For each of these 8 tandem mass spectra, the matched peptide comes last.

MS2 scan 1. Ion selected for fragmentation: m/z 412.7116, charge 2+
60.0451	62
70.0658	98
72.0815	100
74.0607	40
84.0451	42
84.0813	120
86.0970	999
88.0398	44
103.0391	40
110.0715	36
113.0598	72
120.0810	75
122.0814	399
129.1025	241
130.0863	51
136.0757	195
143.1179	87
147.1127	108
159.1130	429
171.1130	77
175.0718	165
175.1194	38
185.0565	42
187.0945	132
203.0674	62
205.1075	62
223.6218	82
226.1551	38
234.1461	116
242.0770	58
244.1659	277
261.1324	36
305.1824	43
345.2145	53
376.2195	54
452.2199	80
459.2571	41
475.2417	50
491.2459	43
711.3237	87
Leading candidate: IGYDAASK [99%]
Molecular formula: C36H57N9O13
Calculated monoisotopic mass: 823.4076 Da
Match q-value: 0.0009
Ions assigned: 60.0451 [Imm-S]; 84.0813 [Imm-K-NH3]; 86.0970 [Imm-L/I]; 88.0398 [Imm-D]; 129.1025 [y1-H2O]; 130.0863 [y1-NH3]; 136.0757 [Imm-Y]; 143.1179 [a2]; 147.1127 [y1]; 171.1130 [b2]; 234.1461 [y2]; 305.1824 [y3]; 376.2195 [y4]; 491.2459 [y5]

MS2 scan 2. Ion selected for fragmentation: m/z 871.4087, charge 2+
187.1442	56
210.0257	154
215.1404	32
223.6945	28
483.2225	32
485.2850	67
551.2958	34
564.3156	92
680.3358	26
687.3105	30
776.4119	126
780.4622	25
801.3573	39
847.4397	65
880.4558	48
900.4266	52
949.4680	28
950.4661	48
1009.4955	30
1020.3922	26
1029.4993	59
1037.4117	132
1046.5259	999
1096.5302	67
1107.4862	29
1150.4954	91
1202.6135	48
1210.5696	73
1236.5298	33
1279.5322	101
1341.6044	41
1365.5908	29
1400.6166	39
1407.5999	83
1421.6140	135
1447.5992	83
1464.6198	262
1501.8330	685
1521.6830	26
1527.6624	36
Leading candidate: TLGEMNSESLEVNYR [90%]
Molecular formula: C72H116N20O28S
Calculated monoisotopic mass: 1740.7989 Da
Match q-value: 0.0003
Ions assigned: 187.1442 [a2]; 215.1404 [b2]; 551.2958 [y4]; 680.3358 [y5]; 880.4558 [y7]; 1009.4955 [y8]; 1096.5302 [y9]; 1210.5696 [y10]; 1341.6044 [y11]; 1527.6624 [y13]

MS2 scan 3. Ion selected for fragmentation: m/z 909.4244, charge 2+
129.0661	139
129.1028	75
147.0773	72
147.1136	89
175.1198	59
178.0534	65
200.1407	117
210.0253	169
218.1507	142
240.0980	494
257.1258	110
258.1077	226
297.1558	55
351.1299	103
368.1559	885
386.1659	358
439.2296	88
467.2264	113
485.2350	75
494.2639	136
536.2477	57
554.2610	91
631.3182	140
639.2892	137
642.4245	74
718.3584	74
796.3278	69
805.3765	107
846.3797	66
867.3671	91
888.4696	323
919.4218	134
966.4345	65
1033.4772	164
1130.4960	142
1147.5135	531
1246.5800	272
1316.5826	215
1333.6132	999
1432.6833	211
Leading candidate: EQQVSVNNNSSHFEAK [99%]
Molecular formula: C75H116N24O29
Calculated monoisotopic mass: 1816.8340 Da
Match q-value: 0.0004
Ions assigned: 129.1028 [y1-H2O]; 147.1136 [y1]; 200.1407 [y2-H2O]; 218.1507 [y2]; 240.0980 [b2-H2O]; 257.1258 [internal QQ]; 258.1077 [b2]; 368.1559 [b3-H2O]; 386.1659 [b3]; 467.2264 [b4-H2O]; 485.2350 [b4]; 494.2639 [y4]; 554.2610 [b5-H2O]; 631.3182 [y5]; 718.3584 [y6]; 805.3765 [y7]; 919.4218 [y8]; 1033.4772 [y9]; 1130.4960 [y10-NH3]; 1147.5135 [y10]; 1246.5800 [y11]; 1316.5826 [y12-NH3]; 1333.6132 [y12]; 1432.6833 [y13]

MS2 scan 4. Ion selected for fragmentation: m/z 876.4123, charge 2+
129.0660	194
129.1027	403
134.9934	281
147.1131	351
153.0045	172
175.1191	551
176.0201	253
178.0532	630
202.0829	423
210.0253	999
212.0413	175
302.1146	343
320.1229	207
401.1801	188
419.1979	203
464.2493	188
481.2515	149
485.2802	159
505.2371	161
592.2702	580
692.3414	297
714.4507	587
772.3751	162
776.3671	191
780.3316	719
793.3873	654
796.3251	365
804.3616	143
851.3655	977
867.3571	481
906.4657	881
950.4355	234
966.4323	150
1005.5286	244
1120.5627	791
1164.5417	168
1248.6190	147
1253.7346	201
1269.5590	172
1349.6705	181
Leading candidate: SNSNTQDVLTNNGPYK [99%]
Molecular formula: C72H114N22O29
Calculated monoisotopic mass: 1750.8122 Da
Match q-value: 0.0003
Ions assigned: 129.1027 [y1-H2O]; 147.1131 [y1]; 202.0829 [b2]; 464.2493 [y4]; 692.3414 [y6]; 776.3671 [y7-NH3]; 793.3873 [y7]; 906.4657 [y8]; 1005.5286 [y9]; 1120.5627 [y10]; 1248.6190 [y11]; 1349.6705 [y12]

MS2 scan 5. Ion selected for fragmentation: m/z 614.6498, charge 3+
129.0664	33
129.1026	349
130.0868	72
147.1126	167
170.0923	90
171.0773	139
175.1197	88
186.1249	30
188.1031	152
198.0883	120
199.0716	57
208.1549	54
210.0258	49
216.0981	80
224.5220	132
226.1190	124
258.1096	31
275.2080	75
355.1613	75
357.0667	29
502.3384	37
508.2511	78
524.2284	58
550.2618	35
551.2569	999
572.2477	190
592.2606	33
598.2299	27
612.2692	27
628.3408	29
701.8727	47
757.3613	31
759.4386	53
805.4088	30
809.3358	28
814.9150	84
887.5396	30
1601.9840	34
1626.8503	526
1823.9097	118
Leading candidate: QSPQEQEQKQENLKK [90%]
Molecular formula: C76H128N24O29
Calculated monoisotopic mass: 1840.9279 Da
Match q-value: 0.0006
Ions assigned: 129.1026 [y1-H2O]; 130.0868 [y1-NH3]; 147.1126 [y1]; 188.1031 [a2]; 198.0883 [b2-H2O]; 199.0716 [b2-NH3]; 216.0981 [b2]; 275.2080 [y2]; 355.1613 [internal PQE]; 502.3384 [y4]; 612.2692 [internal PQEQE]; 628.3408 [y10-NH3++]; 759.4386 [y6]; 805.4088 [y13-NH3++]; 809.3358 [b7-H2O]; 887.5396 [y7]; 1626.8503 [y13]

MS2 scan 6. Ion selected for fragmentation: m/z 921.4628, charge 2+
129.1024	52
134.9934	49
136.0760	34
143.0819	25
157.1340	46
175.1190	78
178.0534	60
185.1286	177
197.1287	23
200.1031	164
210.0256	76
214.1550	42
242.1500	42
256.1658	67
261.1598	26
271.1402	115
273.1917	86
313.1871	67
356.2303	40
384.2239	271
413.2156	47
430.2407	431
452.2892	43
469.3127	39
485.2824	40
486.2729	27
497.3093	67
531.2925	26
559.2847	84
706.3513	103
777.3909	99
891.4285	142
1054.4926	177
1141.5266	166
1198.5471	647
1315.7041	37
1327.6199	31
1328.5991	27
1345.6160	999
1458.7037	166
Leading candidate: LAAQIFGSYNAFEPASR [99%]
Molecular formula: C84H124N22O25
Calculated monoisotopic mass: 1840.9108 Da
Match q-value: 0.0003
Ions assigned: 136.0760 [Imm-Y]; 143.0819 [internal AA]; 157.1340 [a2]; 175.1190 [y1]; 185.1286 [b2]; 200.1031 [internal AQ]; 214.1550 [internal QI-CO]; 242.1500 [internal QI]; 256.1658 [b3]; 261.1598 [internal IF]; 271.1402 [internal AAQ]; 313.1871 [internal AQI]; 356.2303 [a4]; 384.2239 [b4]; 413.2156 [y4-NH3]; 430.2407 [y4]; 469.3127 [a5]; 497.3093 [b5]; 559.2847 [y5]; 706.3513 [y6]; 777.3909 [y7]; 891.4285 [y8]; 1054.4926 [y9]; 1141.5266 [y10]; 1198.5471 [y11]; 1328.5991 [y12-NH3]; 1345.6160 [y12]; 1458.7037 [y13]

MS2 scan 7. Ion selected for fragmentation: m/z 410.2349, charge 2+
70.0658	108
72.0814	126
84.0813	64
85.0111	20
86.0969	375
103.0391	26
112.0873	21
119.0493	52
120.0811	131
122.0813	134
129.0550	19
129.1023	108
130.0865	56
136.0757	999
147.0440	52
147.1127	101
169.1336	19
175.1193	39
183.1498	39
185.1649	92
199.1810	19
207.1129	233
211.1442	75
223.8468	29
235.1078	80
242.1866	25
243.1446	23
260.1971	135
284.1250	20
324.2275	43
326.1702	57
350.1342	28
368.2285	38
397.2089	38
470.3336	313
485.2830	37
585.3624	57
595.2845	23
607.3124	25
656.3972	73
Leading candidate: YADPLLK [99%]
Molecular formula: C39H62N8O11
Calculated monoisotopic mass: 818.4538 Da
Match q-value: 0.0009
Ions assigned: 70.0658 [Imm-P]; 84.0813 [Imm-K-NH3]; 86.0969 [Imm-L/I]; 129.1023 [y1-H2O]; 130.0865 [y1-NH3]; 136.0757 [Imm-Y]; 147.1127 [y1]; 183.1498 [internal PL-CO]; 207.1129 [a2]; 211.1442 [internal PL]; 235.1078 [b2]; 242.1866 [y2-H2O]; 260.1971 [y2]; 284.1250 [internal ADP]; 324.2275 [internal PLL]; 326.1702 [internal DPL]; 350.1342 [b3]; 397.2089 [internal ADPL]; 470.3336 [y4]; 585.3624 [y5]; 656.3972 [y6]

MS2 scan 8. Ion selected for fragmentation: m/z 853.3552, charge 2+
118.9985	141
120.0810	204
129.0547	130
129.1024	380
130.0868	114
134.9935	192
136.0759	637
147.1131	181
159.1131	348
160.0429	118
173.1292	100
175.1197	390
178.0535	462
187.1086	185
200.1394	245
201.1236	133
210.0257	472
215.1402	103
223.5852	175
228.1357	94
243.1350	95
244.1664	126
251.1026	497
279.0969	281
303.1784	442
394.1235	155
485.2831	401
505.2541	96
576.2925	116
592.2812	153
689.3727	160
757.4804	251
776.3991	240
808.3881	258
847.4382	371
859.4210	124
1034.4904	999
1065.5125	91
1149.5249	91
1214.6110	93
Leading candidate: DYYDDPEGGYIDQR [90%]
Molecular formula: C74H100N18O29
Calculated monoisotopic mass: 1704.6904 Da
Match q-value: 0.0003
Ions assigned: 136.0759 [Imm-Y]; 175.1197 [y1]; 251.1026 [a2]; 279.0969 [b2]; 303.1784 [y2]; 394.1235 [internal YDD]; 808.3881 [y7]; 1034.4904 [y9]; 1149.5249 [y10]

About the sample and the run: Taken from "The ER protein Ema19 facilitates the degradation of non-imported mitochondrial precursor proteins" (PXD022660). The study's record names Chlamydomonas reinhardtii and Saccharomyces cerevisiae. The study asks how the ER membrane protein Ema19 affects the fate of mitochondrial precursor proteins that fail to be imported in yeast. Cleaved with trypsin. Which instrument? Q Exactive HF. Note that fragments of known charge are reported as if singly charged.